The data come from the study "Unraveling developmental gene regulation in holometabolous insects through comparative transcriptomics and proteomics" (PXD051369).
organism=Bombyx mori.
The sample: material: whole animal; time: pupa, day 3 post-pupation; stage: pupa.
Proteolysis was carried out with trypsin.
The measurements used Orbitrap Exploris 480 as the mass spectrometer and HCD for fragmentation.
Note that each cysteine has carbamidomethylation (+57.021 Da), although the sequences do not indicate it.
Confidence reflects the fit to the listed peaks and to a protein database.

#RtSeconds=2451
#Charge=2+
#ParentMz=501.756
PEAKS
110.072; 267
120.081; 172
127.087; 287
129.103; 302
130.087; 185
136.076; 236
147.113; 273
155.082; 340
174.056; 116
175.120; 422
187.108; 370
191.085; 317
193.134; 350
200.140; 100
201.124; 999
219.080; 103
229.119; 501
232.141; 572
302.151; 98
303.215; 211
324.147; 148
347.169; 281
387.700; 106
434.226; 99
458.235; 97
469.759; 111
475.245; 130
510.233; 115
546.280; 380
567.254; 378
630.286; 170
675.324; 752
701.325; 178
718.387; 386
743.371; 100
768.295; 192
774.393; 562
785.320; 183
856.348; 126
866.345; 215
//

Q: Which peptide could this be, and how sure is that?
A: DLVEAHYR (prob. 99%)

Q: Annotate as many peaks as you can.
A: 110.072 -> imm. H, 136.076 -> imm. Y, 175.120 -> y_1, 201.124 -> a_2, 229.119 -> b_2, 387.700 -> y_6++, 475.245 -> y_3, 546.280 -> y_4, 675.324 -> y_5, 774.393 -> y_6

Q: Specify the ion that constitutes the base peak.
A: Ion a_2 is the peak at m/z 201.124: the first 2 residues (DL), charge 1+, minus CO.